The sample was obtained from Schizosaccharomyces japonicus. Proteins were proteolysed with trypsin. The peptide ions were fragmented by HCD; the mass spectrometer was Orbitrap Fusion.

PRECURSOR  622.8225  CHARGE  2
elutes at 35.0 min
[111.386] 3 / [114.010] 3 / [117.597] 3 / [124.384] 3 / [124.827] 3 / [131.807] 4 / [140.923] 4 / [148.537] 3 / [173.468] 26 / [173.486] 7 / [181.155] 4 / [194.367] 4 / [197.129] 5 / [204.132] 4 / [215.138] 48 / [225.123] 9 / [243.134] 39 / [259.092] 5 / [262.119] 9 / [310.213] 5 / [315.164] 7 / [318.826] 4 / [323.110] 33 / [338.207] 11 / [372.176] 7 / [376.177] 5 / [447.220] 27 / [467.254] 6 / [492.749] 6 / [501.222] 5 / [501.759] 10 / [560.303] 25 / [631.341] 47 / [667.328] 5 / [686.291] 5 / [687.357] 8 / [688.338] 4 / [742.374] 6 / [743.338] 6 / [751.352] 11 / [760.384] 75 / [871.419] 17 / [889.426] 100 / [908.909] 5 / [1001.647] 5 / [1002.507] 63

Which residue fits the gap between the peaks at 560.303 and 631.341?
Subtraction gives 71.038, which matches the residue mass of alanine (A) (71.037).

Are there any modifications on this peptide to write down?
No modification to report.

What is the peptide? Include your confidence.
EIIEEAINEGK 99%

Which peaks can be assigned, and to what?
y2 204.132 | y4 447.220 | y5 560.303 | y6 631.341 | y7 760.384 | y8 889.426 | y9 1002.507 | y9 2+ 501.759 | b2 243.134 | y3-H2O 315.164 | y7-H2O 742.374 | y8-H2O 871.419 | y9-H2O 2+ 492.749 | b2-H2O 225.123 | b3-H2O 338.207 | b4-H2O 467.254 | b6-H2O 667.328 | a2 215.138 | internal-EE 259.092 | internal-IEE 372.176

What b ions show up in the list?
b2.

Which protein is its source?
DNAJC9 family DNAJ domain-containing protein (djc9, B6JYK9), residues 165 to 175.

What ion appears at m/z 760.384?
m/z 760.384 corresponds to y7, i.e. the last 7 residues (EAINEGK), charge 1+.